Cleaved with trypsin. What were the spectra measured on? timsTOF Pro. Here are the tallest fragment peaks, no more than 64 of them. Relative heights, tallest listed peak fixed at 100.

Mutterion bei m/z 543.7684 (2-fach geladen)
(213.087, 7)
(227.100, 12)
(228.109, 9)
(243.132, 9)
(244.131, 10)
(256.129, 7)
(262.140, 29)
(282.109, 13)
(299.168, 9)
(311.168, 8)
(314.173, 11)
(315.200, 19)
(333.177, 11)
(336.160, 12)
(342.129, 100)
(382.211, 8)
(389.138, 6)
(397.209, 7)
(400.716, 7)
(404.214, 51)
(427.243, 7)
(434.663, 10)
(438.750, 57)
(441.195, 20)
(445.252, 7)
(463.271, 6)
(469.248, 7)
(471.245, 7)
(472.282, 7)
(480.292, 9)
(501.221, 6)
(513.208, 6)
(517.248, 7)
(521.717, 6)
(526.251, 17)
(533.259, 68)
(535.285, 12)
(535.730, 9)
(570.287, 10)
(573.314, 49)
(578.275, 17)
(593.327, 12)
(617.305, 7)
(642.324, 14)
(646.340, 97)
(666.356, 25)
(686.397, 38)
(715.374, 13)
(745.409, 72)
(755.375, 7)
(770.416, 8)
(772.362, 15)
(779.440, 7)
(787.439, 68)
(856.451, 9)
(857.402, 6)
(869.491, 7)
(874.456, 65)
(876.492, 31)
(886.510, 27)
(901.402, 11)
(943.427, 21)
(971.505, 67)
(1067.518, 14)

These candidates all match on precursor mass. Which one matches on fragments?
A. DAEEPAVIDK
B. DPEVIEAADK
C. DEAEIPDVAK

Result: B, DPEVIEAADK. b and y ions that find a matching peak: 2 for A, 11 for B and 1 for C.

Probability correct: 99%
Fragment ions:
  213.087 b_2+
  243.132 int. IE
  244.131 y_2-H2O+
  262.140 y_2+
  314.173 int. IEA
  333.177 y_3+
  342.129 b_3+
  404.214 y_4+
  441.195 b_4+
  471.245 int. EVIE
  533.259 y_5+
  646.340 y_6+
  745.409 y_7+
  856.451 y_8-H2O+
  874.456 y_8+
  971.505 y_9+